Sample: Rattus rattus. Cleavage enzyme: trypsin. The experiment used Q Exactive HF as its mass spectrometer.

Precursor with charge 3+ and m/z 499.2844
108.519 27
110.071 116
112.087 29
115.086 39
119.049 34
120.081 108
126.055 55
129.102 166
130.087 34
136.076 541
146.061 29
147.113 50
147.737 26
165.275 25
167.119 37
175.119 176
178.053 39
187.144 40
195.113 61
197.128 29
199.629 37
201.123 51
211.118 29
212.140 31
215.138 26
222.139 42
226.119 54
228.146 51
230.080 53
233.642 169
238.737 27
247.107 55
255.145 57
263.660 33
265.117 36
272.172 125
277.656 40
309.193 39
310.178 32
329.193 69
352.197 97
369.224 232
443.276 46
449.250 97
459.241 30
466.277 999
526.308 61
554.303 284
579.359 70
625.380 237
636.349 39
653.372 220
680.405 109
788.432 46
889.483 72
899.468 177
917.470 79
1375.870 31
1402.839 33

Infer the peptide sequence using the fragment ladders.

The 3+ precursor at m/z 499.2844 corresponds to a neutral mass of 1494.831 Da.

y ladder (C-terminus first), start = water + proton (19.018):
y1 175.119: +156.101 = R
y2 272.172: +97.053 = P
y3 369.224: +97.052 = P
y4 466.277: +97.053 = P
y5 579.359: +113.082 = L/I
y6 680.405: +101.046 = T
Gap between the last y ion and the whole peptide (MH+): 815.43 = a gap, left open

b ladder from the N-terminus, baseline proton = 1.007:
b2 228.146: +227.139 = a gap (could be A + R, or L/I + N, or Q + V, in either order)
b3 329.193: +101.047 = T
b5 554.303: +225.110 = a gap (could be P + Q, in either order)
b6 653.372: +99.069 = V

From b 653.372, y 680.405 and the neutral mass: 163.07 = Y

Combined: {227.139}T{225.110}VYTLPPPR. These steps give only the mass of each gap. L stands for leucine or isoleucine, which have the same mass.

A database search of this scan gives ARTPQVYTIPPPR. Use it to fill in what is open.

The gap of 227.139 is AR, calculated 227.138.
The gap of 225.110 is PQ, calculated 225.111.
The whole peptide comes to 1494.831 Da, against 1494.831 measured.

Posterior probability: 0.99
Fragment assignments: 175.12 y(1) +R, 272.17 y(2) +P, 369.22 y(3) +P, 466.28 y(4) +P, 233.64 y(4)^2, 579.36 y(5) +I, 680.41 y(6) +T, 228.15 b(2) +AR, 329.19 b(3) +T, 554.30 b(5) +PQ, 277.66 b(5)^2, 653.37 b(6) +V, 459.24 b(8)^2 +YT, 255.15 y(2)-NH3, 352.20 y(3)-NH3, 449.25 y(4)-NH3, 211.12 b(2)-NH3, 636.35 b(6)-NH3, 899.47 b(8)-H2O, 526.31 a(5), 625.38 a(6), 167.12 int PP-CO, 187.14 int TI-CO, 195.11 int PP, 197.13 int TI-H2O, 215.14 int TI, 226.12 int PQ, 247.11 int YT-H2O, 265.12 int YT, 112.09 immonium R-NH3, 136.08 immonium Y